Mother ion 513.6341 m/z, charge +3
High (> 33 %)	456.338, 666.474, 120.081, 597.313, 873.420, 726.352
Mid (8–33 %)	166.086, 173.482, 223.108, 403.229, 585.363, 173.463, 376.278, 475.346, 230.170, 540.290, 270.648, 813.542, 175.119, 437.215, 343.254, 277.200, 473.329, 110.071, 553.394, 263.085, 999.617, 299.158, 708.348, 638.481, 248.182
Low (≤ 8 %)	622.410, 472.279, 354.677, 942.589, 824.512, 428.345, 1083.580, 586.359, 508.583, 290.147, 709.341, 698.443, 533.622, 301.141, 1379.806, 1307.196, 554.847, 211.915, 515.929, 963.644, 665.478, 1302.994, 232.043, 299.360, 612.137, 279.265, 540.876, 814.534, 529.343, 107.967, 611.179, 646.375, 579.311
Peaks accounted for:
| m/z | ion |
|---|---|
| 175.119 | y1+ +R |
| 290.147 | y2+ +D |
| 403.229 | y3+ +L |
| 540.290 | y4+ +H |
| 270.648 | y4++ |
| 597.313 | y5+ +G |
| 299.158 | y5++ |
| 726.352 | y6+ +E |
| 873.420 | y7+ +F |
| 437.215 | y7++ |
| 343.254 | b1+ +[+229.1629]-L |
| 456.338 | b2+ +L |
| 553.394 | b3+ +P |
| 666.474 | b4+ +L |
| 813.542 | b5+ +F |
| 942.589 | b6+ +E |
| 999.617 | b7+ +G |
| 579.311 | y5-H2O+ |
| 708.348 | y6-H2O+ |
| 354.677 | y6-H2O++ |
| 428.345 | a2+ |
| 638.481 | a4+ |
| 110.071 | H immonium |
| 120.081 | F immonium |
| 230.170 | whole tag |
Best hit: [+229.1629]-LLPLFEGHLDR
Assignment confidence: 99%
Modifications: a TMT 6/10/11-plex tag on the N-terminus
Molecular formula: C69[13C]4H116N17[15N]O18
Calculated monoisotopic mass: 1537.8820 Da
Mass error: -1.0 ppm
Explained intensity: 65%
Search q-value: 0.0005
Protein: TOG domain-containing protein (CHLRE_01g015600v5, A0A2K3E5R0)
Precursor neutral mass: 1537.880 Da
Order taken from the database: none

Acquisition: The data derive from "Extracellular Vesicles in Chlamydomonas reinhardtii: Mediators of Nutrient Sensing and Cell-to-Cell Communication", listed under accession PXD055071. Organism(s): Chlamydomonas reinhardtii. The sample: material: extracellular vesicles from culture medium. Digestion of the proteins employed trypsin. Which instrument and fragmentation? Orbitrap Fusion and HCD.